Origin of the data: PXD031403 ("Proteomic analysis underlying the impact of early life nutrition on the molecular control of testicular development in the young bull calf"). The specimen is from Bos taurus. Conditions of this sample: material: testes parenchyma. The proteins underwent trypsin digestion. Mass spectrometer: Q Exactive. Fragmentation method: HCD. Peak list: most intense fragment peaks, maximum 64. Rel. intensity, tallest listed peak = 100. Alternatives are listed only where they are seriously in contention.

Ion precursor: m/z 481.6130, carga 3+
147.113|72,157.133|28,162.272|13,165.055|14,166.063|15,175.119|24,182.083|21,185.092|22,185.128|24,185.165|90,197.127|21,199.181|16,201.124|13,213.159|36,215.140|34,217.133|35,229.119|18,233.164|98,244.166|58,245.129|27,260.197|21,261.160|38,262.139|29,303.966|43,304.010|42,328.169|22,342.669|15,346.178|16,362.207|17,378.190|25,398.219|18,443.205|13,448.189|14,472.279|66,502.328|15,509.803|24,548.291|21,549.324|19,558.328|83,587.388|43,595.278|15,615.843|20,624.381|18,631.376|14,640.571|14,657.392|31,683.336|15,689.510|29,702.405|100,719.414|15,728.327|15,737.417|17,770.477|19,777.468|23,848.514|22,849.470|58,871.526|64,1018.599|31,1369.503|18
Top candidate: VLDPFTIK[Carbamidomethyl]PLDK (0.90)
Mods: carbamidomethylation on K8 | Cleavages seen: 9 of 11 | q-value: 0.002 | From protein: Transketolase (TKT, Q6B855) | Taxon: Bos taurus | Order not shown by the fragments: V1-L2, P9-L10
Peak annotations: 147.11 -> y1; 185.17 -> a2; 213.16 -> b2; 262.14 -> y2; 346.18 -> int. PFT; 362.21 -> int. FTI; 472.28 -> y4; 509.80 -> y8^2; 549.32 -> y9-H2O^2; 558.33 -> y9^2; 615.84 -> y10^2; 657.39 -> y5; 770.48 -> y6; 871.53 -> y7; 1018.60 -> y8